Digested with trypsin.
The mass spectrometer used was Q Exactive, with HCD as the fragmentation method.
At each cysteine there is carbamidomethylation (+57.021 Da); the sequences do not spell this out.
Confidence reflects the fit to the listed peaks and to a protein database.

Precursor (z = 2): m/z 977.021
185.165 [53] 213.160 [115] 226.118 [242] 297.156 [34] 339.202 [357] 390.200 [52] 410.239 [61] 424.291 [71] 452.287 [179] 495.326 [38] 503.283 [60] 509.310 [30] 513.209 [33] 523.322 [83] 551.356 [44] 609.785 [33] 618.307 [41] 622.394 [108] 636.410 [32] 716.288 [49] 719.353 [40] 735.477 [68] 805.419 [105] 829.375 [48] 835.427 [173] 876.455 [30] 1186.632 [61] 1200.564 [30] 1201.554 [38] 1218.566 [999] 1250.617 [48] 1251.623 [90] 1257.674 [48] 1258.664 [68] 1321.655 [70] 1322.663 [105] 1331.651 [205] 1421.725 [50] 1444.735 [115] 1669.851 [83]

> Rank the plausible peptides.
VLAPQLLPCELTDINEK (confidence 99%)

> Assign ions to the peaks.
  390.200 y3
  503.283 y4
  618.307 y5
  719.353 y6
  1218.566 y10
  609.785 y10^2
  1331.651 y11
  1444.735 y12
  1669.851 y14
  835.427 y14^2
  213.160 b2
  509.310 b5
  622.394 b6
  735.477 b7
  1200.564 y10-H2O
  1201.554 y10-NH3
  185.165 a2
  226.118 PQ internal
  297.156 APQ internal
  339.202 PQL internal
  410.239 LAPQ internal
  452.287 PQLL internal
  716.288 PCELTD internal

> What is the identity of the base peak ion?
m/z 1218.566 represents y10, namely the last 10 residues (PCELTDINEK), charge 1+.

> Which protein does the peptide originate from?
Riboflavin biosynthesis protein (ribF, O66535), residues 72 to 88.